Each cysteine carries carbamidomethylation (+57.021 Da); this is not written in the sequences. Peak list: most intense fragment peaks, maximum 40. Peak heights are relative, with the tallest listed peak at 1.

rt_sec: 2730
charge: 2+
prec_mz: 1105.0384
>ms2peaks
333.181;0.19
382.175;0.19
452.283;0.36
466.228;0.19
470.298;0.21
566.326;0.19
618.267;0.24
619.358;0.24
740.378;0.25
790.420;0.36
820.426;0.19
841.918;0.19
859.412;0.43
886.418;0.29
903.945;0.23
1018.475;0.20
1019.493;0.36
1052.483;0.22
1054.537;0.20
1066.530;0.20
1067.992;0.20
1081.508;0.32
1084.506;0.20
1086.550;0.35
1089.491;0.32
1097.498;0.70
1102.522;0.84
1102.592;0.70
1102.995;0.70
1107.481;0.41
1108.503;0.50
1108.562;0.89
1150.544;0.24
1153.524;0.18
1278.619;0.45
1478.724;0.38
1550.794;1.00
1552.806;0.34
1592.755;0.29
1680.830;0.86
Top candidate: VSESSGALSLQSGSEGNSPFIR (90%)
Modified residues: none
Matched intensity: 15%
Peak identities: b7 at 618.267, y5 at 619.358, y7 at 790.420, y18^2+ at 903.945, y11 at 1150.544, y12 at 1278.619, y14 at 1478.724

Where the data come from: Sample origin: Arabidopsis thaliana. GS-tagged KNL2 was affinity-purified on IgG magnetic beads from PSB-D cell extracts, separated by SDS-PAGE, and the gel lanes were sliced and digested in-gel with trypsin. Peptides were run on a C18 nanoLC coupled to a maXis plus UHR-QTOF with DDA and CID. Sample conditions: extract: IgG bead affinity purification, in-gel tryptic digest. The proteins were cleaved with trypsin. The measurements were made on maXis.